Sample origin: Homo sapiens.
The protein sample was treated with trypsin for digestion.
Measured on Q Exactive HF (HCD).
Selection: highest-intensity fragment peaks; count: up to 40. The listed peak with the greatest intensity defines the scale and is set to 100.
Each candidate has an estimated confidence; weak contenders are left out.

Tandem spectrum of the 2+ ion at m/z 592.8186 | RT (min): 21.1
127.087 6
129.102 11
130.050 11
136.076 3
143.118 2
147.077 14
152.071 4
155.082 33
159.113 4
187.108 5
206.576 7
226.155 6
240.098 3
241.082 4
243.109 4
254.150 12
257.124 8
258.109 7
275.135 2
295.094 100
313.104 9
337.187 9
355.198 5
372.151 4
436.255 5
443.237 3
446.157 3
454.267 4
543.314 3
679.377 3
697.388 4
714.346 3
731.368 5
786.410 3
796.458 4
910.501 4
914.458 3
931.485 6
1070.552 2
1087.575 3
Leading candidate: PGVTVKDVNQQ
Conf.: 0.99
Alternatives: none found
Mods: none; Error: +2.5 ppm; Backbone bonds with an ion: 9 of 10; From protein: Small ribosomal subunit protein eS19 (RPS19, P39019); Residues: 2-12; Protein's organism: Homo sapiens; Residues whose order the peaks leave open: K6-D7
Fragment assignments: y1 +Q at 147.077, y2 +Q at 275.135, y6 at 731.368, y8 +TV at 931.485, y10 +GV at 1087.575, b2 +PG at 155.082, b3 +V at 254.150, b4 +T at 355.198, b5 +V at 454.267, b7 +KD at 697.388, b8 +V at 796.458, b9 +N at 910.501, y1-NH3 at 130.050, y2-H2O at 257.124, y2-NH3 at 258.109, y3-NH3 at 372.151, y6-NH3 at 714.346, y8-NH3 at 914.458, y10-NH3 at 1070.552, b4-H2O at 337.187, b5-H2O at 436.255, b7-H2O at 679.377, a2 at 127.087, a3 at 226.155, internal NQ at 243.109